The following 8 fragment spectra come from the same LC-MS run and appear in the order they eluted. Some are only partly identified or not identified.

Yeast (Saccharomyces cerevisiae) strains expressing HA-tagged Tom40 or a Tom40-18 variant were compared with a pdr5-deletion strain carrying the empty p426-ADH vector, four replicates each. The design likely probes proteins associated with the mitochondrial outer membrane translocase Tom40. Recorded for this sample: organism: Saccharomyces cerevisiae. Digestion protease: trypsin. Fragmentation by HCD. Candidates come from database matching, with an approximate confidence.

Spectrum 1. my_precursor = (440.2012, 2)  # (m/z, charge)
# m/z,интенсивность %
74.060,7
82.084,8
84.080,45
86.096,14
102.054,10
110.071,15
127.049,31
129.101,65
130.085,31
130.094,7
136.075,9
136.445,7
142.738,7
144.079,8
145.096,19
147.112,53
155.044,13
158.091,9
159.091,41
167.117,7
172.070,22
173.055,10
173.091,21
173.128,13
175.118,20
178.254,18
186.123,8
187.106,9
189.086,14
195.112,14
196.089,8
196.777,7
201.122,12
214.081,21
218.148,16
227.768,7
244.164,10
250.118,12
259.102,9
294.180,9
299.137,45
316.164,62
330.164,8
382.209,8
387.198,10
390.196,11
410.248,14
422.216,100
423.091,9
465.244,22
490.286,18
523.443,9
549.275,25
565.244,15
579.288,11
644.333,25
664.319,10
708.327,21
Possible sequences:
  GNENGNFK, 90%
Chemical formula: C36H54N12O14; Theoretical neutral mass: 878.3882 Da; Explained intensity: 29%; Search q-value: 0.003; Measured neutral mass: 878.388 Da
Peak labels:
m/z 84.080: Imm-K-17
m/z 102.054: Imm-E
m/z 129.101: y1-18
m/z 130.085: y1-17
m/z 144.079: a2
m/z 147.112: y1
m/z 155.044: b2-17
m/z 172.070: b2
m/z 294.180: y2
m/z 465.244: y4
m/z 579.288: y5
m/z 708.327: y6

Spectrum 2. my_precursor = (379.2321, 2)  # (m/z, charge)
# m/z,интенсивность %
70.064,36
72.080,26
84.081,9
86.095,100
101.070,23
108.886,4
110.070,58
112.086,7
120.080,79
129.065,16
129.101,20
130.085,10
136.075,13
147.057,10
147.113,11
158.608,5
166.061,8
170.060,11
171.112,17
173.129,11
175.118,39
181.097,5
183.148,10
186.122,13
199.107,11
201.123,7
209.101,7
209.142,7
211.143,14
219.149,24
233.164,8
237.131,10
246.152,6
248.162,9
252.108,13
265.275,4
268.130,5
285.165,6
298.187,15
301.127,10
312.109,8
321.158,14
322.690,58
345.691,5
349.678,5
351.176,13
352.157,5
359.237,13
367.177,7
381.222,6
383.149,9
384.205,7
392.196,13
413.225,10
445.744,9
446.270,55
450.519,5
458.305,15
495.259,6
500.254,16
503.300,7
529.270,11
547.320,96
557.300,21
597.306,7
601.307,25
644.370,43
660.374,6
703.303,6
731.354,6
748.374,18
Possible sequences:
  LPTSLAR, 90%
Chemical formula: C33H60N10O10; Theoretical neutral mass: 756.4494 Da; Explained intensity: 39%; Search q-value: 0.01; Measured neutral mass: 756.450 Da
Peak labels:
m/z 70.064: Imm-P
m/z 86.095: Imm-L/I
m/z 112.086: Imm-R-17
m/z 175.118: y1
m/z 183.148: a2
m/z 211.143: b2
m/z 246.152: y2
m/z 322.690: y6^2
m/z 359.237: y3
m/z 446.270: y4
m/z 547.320: y5
m/z 644.370: y6

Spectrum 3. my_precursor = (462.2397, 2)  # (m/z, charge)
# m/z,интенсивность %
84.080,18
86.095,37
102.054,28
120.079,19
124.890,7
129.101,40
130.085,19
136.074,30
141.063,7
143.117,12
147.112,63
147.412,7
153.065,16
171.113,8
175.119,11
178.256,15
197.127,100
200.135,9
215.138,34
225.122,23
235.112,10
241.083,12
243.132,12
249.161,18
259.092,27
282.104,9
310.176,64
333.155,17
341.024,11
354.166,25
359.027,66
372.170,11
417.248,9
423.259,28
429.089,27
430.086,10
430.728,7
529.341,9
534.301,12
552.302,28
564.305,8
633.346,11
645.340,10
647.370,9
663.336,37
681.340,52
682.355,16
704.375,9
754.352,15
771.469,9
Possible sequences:
  ELEELYK, 80%
Measured neutral mass: 922.465 Da
Peak labels:
m/z 84.080: Imm-K-17
m/z 86.095: Imm-L/I
m/z 102.054: a1
m/z 129.101: y1-18
m/z 130.085: y1-17
m/z 136.074: Imm-Y
m/z 147.112: y1
m/z 215.138: a2
m/z 225.122: b2-18
m/z 243.132: b2
m/z 259.092: int EE
m/z 310.176: y2
m/z 354.166: b3-18
m/z 372.170: b3
m/z 423.259: y3
m/z 534.301: y4-18
m/z 552.302: y4
m/z 663.336: y5-18
m/z 681.340: y5

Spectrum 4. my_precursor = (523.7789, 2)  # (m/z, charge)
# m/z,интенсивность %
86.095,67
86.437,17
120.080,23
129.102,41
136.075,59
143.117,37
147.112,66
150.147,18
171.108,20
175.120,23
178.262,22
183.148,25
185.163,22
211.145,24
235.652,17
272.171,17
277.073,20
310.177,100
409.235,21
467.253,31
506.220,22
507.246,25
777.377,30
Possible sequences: no confident match
Measured neutral mass: 1045.543 Da

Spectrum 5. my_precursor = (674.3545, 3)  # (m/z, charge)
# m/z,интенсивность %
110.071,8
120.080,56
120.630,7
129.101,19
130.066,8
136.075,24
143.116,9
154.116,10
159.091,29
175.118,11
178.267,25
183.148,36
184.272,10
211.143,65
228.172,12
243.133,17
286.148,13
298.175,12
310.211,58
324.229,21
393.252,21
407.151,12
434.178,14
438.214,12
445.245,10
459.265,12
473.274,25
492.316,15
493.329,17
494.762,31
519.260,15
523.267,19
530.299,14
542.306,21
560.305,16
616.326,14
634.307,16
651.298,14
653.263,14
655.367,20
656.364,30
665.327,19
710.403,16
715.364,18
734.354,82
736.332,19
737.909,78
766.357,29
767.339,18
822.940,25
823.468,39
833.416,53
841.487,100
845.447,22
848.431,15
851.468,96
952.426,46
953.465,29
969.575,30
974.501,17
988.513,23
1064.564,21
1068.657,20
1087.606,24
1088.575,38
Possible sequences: no peptide assigned
Measured neutral mass: 2020.042 Da

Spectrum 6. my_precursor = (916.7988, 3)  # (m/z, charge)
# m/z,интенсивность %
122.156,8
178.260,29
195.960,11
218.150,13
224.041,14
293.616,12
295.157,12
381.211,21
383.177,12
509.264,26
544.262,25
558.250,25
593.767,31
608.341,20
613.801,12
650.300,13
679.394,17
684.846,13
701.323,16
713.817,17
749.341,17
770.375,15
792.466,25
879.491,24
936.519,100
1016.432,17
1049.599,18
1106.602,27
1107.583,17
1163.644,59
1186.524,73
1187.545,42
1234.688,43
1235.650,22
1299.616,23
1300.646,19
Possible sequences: not identified
Measured neutral mass: 2747.375 Da

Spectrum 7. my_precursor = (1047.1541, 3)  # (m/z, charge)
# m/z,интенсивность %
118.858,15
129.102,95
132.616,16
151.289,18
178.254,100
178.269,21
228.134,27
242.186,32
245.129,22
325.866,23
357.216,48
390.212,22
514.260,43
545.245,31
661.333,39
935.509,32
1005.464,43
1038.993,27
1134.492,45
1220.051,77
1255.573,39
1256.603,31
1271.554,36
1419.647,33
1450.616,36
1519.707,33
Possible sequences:
  LKDWSAPFNSTIEMTFHESQEFHETK, 90%
Chemical formula: C141H203N35O45S; Theoretical neutral mass: 3138.4393 Da; Explained intensity: 56%; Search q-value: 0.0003; Measured neutral mass: 3138.440 Da
Peak labels:
m/z 129.102: y1-18
m/z 242.186: b2
m/z 245.129: int PF
m/z 357.216: b3
m/z 514.260: y4
m/z 661.333: y5
m/z 1005.464: y8
m/z 1134.492: y9
m/z 1220.051: y20^2
m/z 1255.573: y21^2
m/z 1271.554: y10
m/z 1519.707: y12

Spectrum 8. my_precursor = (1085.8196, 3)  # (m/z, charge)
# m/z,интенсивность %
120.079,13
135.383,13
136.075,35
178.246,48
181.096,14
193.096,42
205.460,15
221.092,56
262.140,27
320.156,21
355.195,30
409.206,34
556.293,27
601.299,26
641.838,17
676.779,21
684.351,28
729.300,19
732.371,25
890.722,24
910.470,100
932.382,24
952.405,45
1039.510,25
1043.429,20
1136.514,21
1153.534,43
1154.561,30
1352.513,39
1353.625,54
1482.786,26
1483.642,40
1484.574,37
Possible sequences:
  GYVTDMQHYQEMYQQSINEPEKFFDK, 90%
Chemical formula: C145H207N35O47S2; Theoretical neutral mass: 3254.4325 Da; Explained intensity: 52%; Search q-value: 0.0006; Measured neutral mass: 3254.437 Da
Peak labels:
m/z 120.079: Imm-F
m/z 136.075: Imm-Y
m/z 193.096: a2
m/z 221.092: b2
m/z 262.140: y2
m/z 320.156: b3
m/z 355.195: int PEK
m/z 409.206: y3
m/z 676.779: b11^2
m/z 732.371: y12-18^2
m/z 910.470: y7
m/z 932.382: b8
m/z 1039.510: y8
m/z 1043.429: b17-17^2
m/z 1136.514: y9-17
m/z 1153.534: y9